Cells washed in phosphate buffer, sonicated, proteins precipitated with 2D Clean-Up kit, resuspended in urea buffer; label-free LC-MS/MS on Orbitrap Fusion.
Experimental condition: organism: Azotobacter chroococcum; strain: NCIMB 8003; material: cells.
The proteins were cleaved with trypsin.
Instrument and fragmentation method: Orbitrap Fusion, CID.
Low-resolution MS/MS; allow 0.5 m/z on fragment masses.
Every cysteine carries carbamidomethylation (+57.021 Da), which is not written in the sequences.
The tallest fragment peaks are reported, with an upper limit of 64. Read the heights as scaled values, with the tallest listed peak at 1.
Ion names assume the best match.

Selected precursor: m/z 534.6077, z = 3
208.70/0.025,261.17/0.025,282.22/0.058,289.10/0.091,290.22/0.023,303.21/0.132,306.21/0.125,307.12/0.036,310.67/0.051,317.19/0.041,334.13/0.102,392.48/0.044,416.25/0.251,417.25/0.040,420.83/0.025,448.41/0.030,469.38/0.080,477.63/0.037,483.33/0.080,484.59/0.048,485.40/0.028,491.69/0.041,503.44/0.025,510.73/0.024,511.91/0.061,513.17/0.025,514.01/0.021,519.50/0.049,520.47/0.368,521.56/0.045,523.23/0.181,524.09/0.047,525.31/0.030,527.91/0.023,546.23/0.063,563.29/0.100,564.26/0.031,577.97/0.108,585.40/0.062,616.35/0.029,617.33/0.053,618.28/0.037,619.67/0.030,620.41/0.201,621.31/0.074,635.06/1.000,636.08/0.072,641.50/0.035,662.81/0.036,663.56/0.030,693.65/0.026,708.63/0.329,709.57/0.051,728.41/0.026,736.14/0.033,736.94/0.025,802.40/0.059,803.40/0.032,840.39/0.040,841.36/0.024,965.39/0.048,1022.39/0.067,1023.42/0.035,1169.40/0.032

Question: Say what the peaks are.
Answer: 303.21 (y2), 306.21 (a2), 310.67 (y5(2+)), 334.13 (b2), 416.25 (y3), 417.25 (y3 isotope), 420.83 (y7(2+)), 491.69 (b8(2+)), 520.47 (y9(2+) or b9(2+)), 563.29 (y4), 564.26 (y4 isotope), 577.97 (y10(2+)), 616.35 (b5-18), 620.41 (y5), 621.31 (y5 isotope), 635.06 (y11(2+)), 708.63 (y12(2+)), 802.40 (b7-17), 803.40 (b7-17 isotope), 840.39 (y7), 841.36 (y7 isotope), 965.39 (b8-17)

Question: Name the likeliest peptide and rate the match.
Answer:
  WFNDAKGYGFIQR | 0.99